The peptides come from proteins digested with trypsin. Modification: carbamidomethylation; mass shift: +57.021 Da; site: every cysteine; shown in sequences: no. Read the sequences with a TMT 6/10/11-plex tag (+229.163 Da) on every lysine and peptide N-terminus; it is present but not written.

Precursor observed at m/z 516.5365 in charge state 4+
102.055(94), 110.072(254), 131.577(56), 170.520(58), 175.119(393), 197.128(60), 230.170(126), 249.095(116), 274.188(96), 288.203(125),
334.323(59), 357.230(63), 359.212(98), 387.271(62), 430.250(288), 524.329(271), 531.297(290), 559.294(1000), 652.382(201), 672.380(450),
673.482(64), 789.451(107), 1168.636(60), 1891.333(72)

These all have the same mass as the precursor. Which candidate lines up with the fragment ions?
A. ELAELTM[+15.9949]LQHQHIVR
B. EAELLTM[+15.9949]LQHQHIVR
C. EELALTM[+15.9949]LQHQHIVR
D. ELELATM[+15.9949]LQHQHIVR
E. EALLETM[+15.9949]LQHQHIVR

B - EAELLTM[+15.9949]LQHQHIVR.

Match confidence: secure
Annotated peaks: [(102.055, "E immonium"), (110.072, "H immonium"), (175.119, "y1"), (230.170, "whole tag"), (274.188, "y2"), (359.212, "b1"), (387.271, "y3"), (430.250, "b2"), (524.329, "y4"), (531.297, "a3"), (559.294, "b3"), (652.382, "y5"), (672.380, "b4"), (789.451, "y6")]